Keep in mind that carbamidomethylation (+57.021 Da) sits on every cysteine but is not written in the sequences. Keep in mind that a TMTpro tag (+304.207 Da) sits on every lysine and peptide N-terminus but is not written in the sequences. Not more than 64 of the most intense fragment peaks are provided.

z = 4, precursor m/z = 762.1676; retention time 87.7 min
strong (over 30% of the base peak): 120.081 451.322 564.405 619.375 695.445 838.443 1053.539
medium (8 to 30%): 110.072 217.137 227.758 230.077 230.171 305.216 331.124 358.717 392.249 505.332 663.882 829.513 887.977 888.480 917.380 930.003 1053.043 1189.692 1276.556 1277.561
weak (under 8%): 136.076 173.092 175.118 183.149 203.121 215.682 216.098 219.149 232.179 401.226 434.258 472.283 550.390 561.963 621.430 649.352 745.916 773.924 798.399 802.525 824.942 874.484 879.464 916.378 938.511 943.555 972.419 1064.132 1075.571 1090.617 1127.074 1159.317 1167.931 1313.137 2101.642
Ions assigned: y1 +K (451.32) | y2 +L (564.41) | y3 +M (695.45) | b1 +S (392.25) | b2 +I (505.33) | b3 +N (619.38) | b5 +PL (829.51) | b7 +GG (943.56) | b8 +F (1090.62) | b9 +V (1189.69) | b10++ +H (663.88) | b12++ +YG (773.92) | b13++ +E (838.44) | b14++ +V (887.98) | b15++ +T (938.51) | b17++ +ND (1053.04) | b14-NH3++ (879.46) | int TN (216.10) | int ND (230.08) | int TND (331.12) | imm(H) (110.07) | imm(F) (120.08) | imm(Y) (136.08) | tag ion (305.22) | b14++ M+1 (888.48) | b17++ M+1 (1053.54)
Sequence: SINPLGGFVHYGEVTNDFVMLK, 99%
Elemental formula: C128[13C]14H219N29[15N]4O38S | Precursor error: +4.0 ppm | Share of listed intensity explained: 72% | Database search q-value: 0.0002 | Residues the ladder does not order: P4-L5, Y11-G12, N16-D17, F18-V19

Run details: The sample analysed here came from Homo sapiens. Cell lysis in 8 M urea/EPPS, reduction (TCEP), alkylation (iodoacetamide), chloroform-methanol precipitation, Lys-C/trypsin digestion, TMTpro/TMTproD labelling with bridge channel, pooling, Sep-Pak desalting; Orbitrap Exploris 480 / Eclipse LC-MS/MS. Sample details: material: cells. Digestion of the proteins employed trypsin. The spectra were recorded with HCD fragmentation.